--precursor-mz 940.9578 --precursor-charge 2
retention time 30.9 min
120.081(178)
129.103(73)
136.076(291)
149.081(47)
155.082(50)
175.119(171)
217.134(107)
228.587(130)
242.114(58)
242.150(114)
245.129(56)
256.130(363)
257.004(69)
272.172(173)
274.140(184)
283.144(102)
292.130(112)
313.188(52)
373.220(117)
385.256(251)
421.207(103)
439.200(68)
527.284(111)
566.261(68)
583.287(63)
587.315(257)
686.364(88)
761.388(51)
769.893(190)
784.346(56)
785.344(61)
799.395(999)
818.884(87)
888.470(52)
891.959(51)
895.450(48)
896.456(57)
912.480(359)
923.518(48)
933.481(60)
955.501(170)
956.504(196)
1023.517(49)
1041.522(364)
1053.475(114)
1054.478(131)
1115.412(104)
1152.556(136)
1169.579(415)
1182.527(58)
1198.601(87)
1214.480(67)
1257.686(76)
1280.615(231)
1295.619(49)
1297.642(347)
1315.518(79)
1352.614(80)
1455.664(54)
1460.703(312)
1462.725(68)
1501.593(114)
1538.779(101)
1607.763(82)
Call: SSVFYQQELPDSDLPR
Estimated confidence: 99%
PTMs: none | Molecular formula: C83H125N21O29 | Theoretical neutral mass: 1879.8952 Da | Error: +3.1 ppm | Explained intensity: 61% | Bonds covered: 11 of 15 | Order not shown by the fragments: S1-V3, P10-D11, S12-D13
What each peak is: [(175.119, "y1"), (272.172, "y2"), (385.256, "y3"), (587.315, "y5"), (799.395, "y7"), (912.480, "y8"), (1041.522, "y9"), (1169.579, "y10"), (1297.642, "y11"), (1460.703, "y12"), (1607.763, "y13"), (274.140, "b3"), (421.207, "b4"), (895.450, "y8-NH3"), (1023.517, "y9-H2O"), (1152.556, "y10-NH3"), (1280.615, "y11-NH3"), (256.130, "b3-H2O"), (566.261, "b5-H2O"), (292.130, "internal YQ"), (439.200, "internal FYQ"), (120.081, "imm. F"), (136.076, "imm. Y")]

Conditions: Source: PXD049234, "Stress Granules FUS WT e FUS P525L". Species: Homo sapiens. Sample details: material: stress granule immunoprecipitate; genotype: FUS wild type; treatment: anti-GFP pull-down (GFP-G3BP1); stress: sodium arsenite 0.5 mM. Digestion was done with trypsin. Spectra were acquired by HCD fragmentation; the instrument was Orbitrap Exploris 480.